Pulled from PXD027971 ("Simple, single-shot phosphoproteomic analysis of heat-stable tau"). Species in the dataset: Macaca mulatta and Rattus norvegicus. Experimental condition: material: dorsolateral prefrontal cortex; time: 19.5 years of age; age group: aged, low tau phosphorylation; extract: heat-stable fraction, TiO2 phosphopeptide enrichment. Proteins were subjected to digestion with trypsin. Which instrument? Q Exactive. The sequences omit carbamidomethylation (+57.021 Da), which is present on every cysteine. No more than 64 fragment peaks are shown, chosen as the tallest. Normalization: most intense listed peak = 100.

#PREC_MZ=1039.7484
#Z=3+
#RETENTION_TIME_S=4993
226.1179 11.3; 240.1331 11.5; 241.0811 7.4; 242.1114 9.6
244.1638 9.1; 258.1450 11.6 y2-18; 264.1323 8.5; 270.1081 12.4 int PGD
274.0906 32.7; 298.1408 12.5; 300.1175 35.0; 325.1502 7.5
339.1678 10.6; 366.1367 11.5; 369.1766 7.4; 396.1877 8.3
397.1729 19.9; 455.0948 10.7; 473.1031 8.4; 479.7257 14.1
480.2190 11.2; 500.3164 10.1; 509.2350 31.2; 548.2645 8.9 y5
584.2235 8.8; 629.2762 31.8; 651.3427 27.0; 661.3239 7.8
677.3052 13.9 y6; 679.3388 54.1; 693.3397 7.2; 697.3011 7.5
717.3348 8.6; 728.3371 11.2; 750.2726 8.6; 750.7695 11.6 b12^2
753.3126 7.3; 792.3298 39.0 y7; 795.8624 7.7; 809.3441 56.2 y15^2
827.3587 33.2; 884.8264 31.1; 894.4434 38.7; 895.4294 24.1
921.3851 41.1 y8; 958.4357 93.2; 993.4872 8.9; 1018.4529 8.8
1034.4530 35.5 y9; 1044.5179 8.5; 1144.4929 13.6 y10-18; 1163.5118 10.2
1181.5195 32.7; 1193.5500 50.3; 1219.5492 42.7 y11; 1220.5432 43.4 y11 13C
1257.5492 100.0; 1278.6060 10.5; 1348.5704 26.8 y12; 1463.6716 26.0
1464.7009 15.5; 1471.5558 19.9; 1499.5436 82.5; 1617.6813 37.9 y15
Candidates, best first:
* T[Phospho]ECEGKREDEGEPGDEGQLEDEGSQEK 90%
Modifications: phosphorylation on T1
Calculated mass: 3116.2038 Da
Intensity explained: 27%
Residues the ladder does not order: T1-E12, P13-D15, G17-Q18, G23-K27